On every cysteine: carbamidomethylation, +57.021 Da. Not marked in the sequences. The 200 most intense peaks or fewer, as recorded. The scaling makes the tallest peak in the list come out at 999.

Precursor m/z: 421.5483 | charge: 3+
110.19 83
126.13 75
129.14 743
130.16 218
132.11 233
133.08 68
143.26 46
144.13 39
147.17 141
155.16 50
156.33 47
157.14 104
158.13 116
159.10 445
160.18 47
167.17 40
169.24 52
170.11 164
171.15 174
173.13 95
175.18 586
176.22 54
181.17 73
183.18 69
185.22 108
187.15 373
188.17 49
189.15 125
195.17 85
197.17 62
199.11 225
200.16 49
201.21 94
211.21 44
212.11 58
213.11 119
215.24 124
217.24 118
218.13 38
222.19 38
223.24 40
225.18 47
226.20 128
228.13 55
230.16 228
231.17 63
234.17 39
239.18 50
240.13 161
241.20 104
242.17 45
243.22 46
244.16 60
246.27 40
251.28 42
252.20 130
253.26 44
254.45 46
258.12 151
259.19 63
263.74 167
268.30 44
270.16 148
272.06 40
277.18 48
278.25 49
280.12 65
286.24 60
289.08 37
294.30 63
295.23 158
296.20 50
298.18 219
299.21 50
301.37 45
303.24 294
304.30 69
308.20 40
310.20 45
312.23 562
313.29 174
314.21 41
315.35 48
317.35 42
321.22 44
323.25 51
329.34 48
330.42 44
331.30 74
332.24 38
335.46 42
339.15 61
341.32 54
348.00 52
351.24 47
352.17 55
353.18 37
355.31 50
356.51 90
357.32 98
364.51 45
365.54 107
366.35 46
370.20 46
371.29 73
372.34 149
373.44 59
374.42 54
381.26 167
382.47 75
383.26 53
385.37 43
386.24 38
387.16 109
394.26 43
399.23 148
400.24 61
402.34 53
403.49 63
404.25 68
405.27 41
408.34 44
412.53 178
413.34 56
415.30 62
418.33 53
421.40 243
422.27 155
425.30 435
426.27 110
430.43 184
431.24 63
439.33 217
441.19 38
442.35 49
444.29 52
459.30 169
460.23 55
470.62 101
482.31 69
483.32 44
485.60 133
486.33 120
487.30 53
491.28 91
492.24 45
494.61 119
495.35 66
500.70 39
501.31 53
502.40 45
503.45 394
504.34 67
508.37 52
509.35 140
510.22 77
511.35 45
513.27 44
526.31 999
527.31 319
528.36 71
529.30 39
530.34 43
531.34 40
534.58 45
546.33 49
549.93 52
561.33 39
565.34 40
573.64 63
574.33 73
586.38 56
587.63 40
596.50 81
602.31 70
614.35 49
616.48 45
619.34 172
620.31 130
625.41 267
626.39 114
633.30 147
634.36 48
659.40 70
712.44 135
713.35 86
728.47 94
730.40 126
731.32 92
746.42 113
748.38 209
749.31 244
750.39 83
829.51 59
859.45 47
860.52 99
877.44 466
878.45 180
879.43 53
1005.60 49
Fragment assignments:
129.14	y1-18
877.44	y7
159.10	imm W
503.45	y8^2
303.24	y2
230.16	a2 or y4^2
439.33	y7^2
748.38	y6
878.45	y7+i
619.34	y5
459.30	y4
240.13	b2-18
258.12	b2
147.17	y1
596.50	y9^2
460.23	y4+i
402.34	y3
1005.60	y8
Leading candidate: AWKEECGVRK [0.99]
Modified residues: only the fixed ones; Calculated monoisotopic mass: 1261.6237 Da; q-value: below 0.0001; Taxon: Escherichia coli; Observed mass: 1261.623 Da; Order taken from the database: none

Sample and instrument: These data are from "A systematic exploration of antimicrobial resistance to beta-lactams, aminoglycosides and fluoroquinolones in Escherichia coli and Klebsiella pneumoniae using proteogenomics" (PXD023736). The biological source of the sample is Escherichia coli. The sample: material: cell pellet; medium: Mueller-Hinton II broth; time: overnight culture. Proteins were proteolysed with trypsin. Which instrument and fragmentation? Orbitrap Fusion Lumos and HCD. Fragments were measured at unit resolution, so match them within 0.5 m/z.